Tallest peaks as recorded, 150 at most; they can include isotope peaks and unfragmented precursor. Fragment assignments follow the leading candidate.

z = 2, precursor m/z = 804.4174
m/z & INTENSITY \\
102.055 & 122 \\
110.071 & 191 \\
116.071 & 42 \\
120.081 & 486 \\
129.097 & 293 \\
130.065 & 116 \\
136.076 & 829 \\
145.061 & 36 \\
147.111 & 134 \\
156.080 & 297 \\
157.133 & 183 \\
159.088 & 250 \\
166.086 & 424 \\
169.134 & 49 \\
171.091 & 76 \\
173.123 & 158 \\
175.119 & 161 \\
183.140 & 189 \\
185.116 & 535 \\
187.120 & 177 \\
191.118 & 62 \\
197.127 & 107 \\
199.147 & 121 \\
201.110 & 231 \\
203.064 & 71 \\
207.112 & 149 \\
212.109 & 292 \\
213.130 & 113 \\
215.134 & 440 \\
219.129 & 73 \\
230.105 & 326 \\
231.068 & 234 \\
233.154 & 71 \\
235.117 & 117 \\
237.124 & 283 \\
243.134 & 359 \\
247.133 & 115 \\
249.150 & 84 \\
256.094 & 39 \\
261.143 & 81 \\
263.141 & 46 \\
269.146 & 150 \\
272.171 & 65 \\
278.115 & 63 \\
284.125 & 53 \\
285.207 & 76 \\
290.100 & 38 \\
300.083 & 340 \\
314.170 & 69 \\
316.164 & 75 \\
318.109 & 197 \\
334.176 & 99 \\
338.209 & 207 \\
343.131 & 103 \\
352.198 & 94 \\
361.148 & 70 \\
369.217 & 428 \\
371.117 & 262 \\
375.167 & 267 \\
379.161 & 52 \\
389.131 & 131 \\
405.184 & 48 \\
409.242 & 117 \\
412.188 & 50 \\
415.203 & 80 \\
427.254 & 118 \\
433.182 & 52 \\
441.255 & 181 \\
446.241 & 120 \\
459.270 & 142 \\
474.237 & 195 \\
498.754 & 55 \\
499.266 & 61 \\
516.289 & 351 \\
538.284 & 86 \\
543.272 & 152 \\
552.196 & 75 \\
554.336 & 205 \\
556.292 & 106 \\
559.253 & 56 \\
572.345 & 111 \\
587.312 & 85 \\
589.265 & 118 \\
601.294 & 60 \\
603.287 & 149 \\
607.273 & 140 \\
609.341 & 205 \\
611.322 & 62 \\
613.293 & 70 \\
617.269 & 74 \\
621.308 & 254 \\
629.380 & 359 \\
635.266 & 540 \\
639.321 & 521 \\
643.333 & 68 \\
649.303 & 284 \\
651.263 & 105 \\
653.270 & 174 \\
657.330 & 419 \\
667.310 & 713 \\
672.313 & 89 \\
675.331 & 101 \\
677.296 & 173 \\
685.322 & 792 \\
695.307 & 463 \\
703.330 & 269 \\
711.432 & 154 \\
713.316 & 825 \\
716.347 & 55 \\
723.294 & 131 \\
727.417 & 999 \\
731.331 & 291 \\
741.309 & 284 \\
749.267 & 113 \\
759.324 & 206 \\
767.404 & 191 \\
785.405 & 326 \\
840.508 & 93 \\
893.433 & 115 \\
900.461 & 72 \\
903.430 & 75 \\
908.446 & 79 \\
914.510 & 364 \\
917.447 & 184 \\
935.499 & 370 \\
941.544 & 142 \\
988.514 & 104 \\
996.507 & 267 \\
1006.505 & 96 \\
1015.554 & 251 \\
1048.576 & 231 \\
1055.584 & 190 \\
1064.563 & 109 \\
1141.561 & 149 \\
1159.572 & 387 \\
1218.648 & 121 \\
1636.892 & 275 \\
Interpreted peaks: 166.09: y1; 237.12: y2; 243.13: b2; 427.25: b4; 556.29: b5; 785.41: b7; 996.51: b9; 1159.57: b10; 338.21: b3-18; 409.24: b4-18; 538.28: b5-18; 767.40: b7-18; 1141.56: b10-18; 102.06: a1; 120.08: immonium F; 136.08: immonium Y
Peptide call: EILAETQPNYVLAF
Confidence: firm
Mods: none | Formula: C75H114N16O23 | Theoretical neutral mass: 1606.8243 Da | Explained intensity: 17% | Cleavages seen: 8 of 13 | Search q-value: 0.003 | Measured neutral mass: 1606.820 Da

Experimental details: Cleaved with trypsin.